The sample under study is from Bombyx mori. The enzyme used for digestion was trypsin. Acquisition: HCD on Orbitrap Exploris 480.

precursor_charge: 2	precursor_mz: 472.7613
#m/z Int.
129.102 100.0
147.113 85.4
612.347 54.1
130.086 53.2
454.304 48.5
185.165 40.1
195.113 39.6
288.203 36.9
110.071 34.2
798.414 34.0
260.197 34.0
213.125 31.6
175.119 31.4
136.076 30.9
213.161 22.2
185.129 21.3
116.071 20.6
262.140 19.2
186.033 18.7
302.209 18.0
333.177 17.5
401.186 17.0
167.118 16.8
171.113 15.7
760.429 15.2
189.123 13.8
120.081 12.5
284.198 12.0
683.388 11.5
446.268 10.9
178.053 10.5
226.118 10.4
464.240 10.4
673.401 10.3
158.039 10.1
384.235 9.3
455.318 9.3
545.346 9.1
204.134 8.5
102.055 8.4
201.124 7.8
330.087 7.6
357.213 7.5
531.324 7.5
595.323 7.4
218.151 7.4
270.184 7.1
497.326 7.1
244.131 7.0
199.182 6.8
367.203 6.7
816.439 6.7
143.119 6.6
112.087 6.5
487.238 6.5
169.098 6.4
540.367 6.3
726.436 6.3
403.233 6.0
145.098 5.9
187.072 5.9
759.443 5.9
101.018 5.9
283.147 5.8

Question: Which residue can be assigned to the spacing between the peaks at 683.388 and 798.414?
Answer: The step is 115.026; aspartate (D) has residue mass 115.027 and matches it.

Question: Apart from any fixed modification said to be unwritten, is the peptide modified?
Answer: None.

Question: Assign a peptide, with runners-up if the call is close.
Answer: NIRDIADK - near certain, 99%

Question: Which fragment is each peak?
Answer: 147.113 (y1); 262.140 (y2); 333.177 (y3); 446.268 (y4); 384.235 (b3); 612.347 (b5); 683.388 (b6); 798.414 (b7); 129.102 (y1-H2O); 130.086 (y1-NH3); 244.131 (y2-H2O); 367.203 (b3-NH3); 595.323 (b5-NH3); 112.087 (imm R-NH3)

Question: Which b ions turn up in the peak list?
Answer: b3, b5, b6 and b7.